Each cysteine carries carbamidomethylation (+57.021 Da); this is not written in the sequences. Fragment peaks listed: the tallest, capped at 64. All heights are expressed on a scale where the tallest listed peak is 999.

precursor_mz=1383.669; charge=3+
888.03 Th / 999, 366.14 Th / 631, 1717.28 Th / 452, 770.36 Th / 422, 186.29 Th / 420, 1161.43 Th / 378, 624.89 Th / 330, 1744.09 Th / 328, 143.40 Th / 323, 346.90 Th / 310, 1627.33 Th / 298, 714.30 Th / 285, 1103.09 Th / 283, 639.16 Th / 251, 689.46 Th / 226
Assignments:
| m/z | ion |
|---|---|
| 186.29 | b(3)²⁺ |
| 714.30 | b(13)-H2O²⁺ |
| 770.36 | b(7) |
| 888.03 | b(16)²⁺ |
| 1103.09 | b(20)²⁺ |
Proposed peptide: LEQGENVFLQATDKNSLLGM(+15.99)EGANSIFSGFLLFPDMEA
Certainty: about even, 45%
Not ruled out: LEQGENVFLQATDKNSLLGMEGANSIFSGFLLFPDM(+15.99)EA, less likely, 15%
The doubt is over which residue is modified.
Neutral mass: 4147.985 Da

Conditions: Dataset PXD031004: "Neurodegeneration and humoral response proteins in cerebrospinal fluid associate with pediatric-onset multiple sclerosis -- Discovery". The sample was sourced from Homo sapiens. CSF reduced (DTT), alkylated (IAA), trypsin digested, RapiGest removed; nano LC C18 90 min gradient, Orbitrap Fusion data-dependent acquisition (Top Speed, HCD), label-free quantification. The protease used was trypsin. MS/MS acquired on Orbitrap Fusion. Fragment m/z values are accurate only to about 0.5.